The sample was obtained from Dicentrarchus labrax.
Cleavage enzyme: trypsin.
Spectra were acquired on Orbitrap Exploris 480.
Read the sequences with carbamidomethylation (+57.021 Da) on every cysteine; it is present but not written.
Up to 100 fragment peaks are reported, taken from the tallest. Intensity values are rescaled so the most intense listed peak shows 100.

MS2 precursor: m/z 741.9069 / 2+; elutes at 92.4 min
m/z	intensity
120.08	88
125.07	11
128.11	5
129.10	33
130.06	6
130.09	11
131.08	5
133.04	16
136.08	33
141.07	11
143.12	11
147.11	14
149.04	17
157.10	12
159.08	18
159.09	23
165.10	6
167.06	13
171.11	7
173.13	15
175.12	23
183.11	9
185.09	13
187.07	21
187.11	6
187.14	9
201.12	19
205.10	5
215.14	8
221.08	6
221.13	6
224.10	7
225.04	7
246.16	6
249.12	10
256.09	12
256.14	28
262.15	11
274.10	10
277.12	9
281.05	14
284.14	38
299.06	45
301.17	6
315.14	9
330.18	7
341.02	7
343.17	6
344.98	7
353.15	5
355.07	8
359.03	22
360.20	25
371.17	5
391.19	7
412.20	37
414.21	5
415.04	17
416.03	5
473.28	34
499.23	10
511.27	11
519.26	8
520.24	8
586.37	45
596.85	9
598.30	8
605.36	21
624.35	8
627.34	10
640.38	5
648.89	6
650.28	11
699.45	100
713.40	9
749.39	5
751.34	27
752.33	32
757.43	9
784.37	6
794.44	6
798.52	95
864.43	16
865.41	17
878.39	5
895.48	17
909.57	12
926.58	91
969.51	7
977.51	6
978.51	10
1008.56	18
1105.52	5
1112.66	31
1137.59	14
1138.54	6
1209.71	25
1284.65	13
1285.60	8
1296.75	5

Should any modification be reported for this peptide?
Nope.

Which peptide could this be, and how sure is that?
GESPWQVLLLNAR [confident, 99%]

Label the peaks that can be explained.
175.12 = y1 | 246.16 = y2 | 360.20 = y3 | 473.28 = y4 | 586.37 = y5 | 699.45 = y6 | 798.52 = y7 | 926.58 = y8 | 1112.66 = y9 | 1209.71 = y10 | 605.36 = y10++ | 1296.75 = y11 | 713.40 = y12++ | 187.07 = b2 | 274.10 = b3 | 784.37 = b7 | 343.17 = y3-NH3 | 596.85 = y10-NH3++ | 256.09 = b3-H2O | 159.08 = a2 | 371.17 = internal-SPW | 412.20 = internal-PWQ | 414.21 = internal-WQV | 499.23 = internal-SPWQ | 511.27 = internal-PWQV | 159.09 = imm. W

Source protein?
Vitamin K-dependent protein C (proca, A0A8P4KGN8), residues 203 to 215.

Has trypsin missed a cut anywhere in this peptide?
There are none.

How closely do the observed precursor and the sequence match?
+0.1 ppm, based on a calculated m/z of 741.9068.